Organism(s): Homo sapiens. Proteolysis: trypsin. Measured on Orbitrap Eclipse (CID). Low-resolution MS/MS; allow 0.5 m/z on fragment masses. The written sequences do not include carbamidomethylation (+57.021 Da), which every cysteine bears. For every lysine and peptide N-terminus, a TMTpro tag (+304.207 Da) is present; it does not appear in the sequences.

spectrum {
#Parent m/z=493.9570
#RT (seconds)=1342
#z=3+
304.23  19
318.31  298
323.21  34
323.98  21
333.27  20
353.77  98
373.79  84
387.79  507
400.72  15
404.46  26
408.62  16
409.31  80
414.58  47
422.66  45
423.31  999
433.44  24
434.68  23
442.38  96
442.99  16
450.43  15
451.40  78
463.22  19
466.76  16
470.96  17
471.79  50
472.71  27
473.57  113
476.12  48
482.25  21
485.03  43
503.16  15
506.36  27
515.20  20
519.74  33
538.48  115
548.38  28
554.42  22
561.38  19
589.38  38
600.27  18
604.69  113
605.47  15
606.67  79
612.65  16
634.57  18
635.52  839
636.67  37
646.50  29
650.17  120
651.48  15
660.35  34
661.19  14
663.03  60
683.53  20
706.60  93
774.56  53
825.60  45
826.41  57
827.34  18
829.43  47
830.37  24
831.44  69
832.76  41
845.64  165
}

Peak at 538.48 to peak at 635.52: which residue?
That is a gap of 97.04, so it matches proline (P) (residue mass 97.05).

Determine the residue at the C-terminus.
Residue: lysine (K).

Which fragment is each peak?
451.40: y1, 538.48: y2, 635.52: y3, 318.31: y3^2, 706.60: y4, 353.77: y4^2, 442.38: b1, 589.38: b2, 646.50: b3, 774.56: b4, 387.79: b4^2, 845.64: b5, 423.31: b5^2, 433.44: y1-H2O, 636.67: y3+i

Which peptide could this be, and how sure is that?
HFGQAPSK 99%

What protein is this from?
Regulation of nuclear pre-mRNA domain-containing protein 2 (RPRD2, Q5VT52), residues 1025 to 1032.

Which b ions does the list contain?
b1, b2, b3, b4 and b5.

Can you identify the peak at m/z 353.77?
The peak at m/z 353.77 belongs to y4^2, i.e. the last 4 residues (APSK), charge 2+.